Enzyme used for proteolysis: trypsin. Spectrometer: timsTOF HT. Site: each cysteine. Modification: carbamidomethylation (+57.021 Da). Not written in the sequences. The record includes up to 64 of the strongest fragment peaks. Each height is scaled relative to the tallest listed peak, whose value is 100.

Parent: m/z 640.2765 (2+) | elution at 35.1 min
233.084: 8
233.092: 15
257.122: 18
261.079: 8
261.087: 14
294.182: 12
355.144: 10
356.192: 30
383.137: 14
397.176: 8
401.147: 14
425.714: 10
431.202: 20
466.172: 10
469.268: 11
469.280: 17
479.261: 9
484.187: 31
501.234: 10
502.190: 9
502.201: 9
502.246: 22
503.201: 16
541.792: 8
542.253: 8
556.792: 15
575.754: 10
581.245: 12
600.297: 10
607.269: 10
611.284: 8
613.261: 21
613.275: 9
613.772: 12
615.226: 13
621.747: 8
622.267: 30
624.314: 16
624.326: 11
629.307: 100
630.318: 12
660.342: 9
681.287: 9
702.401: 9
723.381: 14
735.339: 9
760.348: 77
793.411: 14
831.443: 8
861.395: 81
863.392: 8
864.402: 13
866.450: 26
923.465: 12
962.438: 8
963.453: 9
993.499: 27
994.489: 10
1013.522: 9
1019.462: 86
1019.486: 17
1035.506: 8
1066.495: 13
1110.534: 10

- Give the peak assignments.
  y2 257.122, y3 356.192, y4 469.280, y5 629.307, y6 760.348, y7 861.395, y7(2+) 431.202, y8 962.438, y9 1019.462, y10(2+) 575.754, b2 261.087, y9-H2O(2+) 501.234, b4-H2O 401.147, b5-H2O 502.201, a2 233.092

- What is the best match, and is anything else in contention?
  EMGTTMCIVTH - 99%

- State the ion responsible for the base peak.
  The peak at m/z 629.307 is the ion y5, which here means the last 5 residues (CIVTH), charge 1+.

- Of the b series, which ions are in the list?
  b2.